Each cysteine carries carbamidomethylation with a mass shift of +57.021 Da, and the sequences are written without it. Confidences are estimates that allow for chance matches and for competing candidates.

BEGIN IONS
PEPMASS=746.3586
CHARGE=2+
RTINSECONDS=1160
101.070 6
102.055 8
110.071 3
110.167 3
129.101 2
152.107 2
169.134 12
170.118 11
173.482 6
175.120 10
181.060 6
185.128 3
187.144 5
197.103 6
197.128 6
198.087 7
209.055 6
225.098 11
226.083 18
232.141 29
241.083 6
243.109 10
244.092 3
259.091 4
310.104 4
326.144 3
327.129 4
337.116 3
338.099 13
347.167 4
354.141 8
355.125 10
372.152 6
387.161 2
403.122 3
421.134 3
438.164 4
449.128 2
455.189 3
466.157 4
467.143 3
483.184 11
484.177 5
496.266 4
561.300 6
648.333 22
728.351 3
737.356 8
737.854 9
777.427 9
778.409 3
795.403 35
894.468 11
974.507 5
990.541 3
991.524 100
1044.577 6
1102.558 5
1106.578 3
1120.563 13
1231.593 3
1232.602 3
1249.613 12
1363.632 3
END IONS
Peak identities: 175.120 (y1); 232.141 (y2); 347.167 (y3); 561.300 (y4); 648.333 (y5); 795.403 (y6); 894.468 (y7); 991.524 (y8); 496.266 (y8++); 1120.563 (y9); 1249.613 (y10); 243.109 (b2); 372.152 (b3); 974.507 (y8-NH3); 1102.558 (y9-H2O); 1231.593 (y10-H2O); 225.098 (b2-H2O); 226.083 (b2-NH3); 354.141 (b3-H2O); 355.125 (b3-NH3); 483.184 (b4-H2O); 101.070 (a1); 737.356 (precursor-H2O++); 737.854 (precursor-NH3++); 169.134 (internal PV-CO); 197.128 (internal PV); 241.083 (internal EE-H2O); 244.092 (internal NE); 259.091 (internal EE); 102.055 (imm. E); 1232.602 (y10-H2O 13C)
Peptide matches:
  QNEEPVFSK[hydroxyisobutyryl]DGR, 90%
PTMs: hydroxyisobutyrylation on K9; Monoisotopic mass: 1490.7001 Da; Error: +1.7 ppm; Intensity explained: 73%; Bonds covered: 10 of 11; Protein: A-type potassium channel modulatory protein DPP6 (Dpp6, Q9Z218); Protein's organism: Mus musculus; Observed mass: 1490.703 Da; Order not fixed by the main ion series: Q1-N2

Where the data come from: Species of origin: Mus musculus. Protein digestion was performed with trypsin. Acquisition: HCD on Q Exactive Plus.